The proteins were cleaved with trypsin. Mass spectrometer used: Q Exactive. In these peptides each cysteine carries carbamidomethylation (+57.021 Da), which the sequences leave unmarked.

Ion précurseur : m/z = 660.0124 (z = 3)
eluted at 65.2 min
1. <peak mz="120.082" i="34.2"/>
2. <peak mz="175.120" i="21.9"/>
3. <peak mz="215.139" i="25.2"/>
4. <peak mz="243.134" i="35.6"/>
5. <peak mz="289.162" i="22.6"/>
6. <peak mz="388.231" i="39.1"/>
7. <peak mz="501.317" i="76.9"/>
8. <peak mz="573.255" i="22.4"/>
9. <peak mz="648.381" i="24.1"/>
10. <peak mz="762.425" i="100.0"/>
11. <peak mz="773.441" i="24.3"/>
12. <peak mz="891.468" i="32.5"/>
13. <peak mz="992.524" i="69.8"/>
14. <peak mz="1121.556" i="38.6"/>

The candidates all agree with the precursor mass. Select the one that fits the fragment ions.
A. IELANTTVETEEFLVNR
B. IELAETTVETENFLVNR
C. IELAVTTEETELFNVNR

Answer: B

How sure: secure
Peak annotations:
m/z 120.082: immonium F
m/z 175.120: y1
m/z 215.139: a2
m/z 243.134: b2
m/z 289.162: y2
m/z 388.231: y3
m/z 501.317: y4
m/z 648.381: y5
m/z 762.425: y6
m/z 891.468: y7
m/z 992.524: y8
m/z 1121.556: y9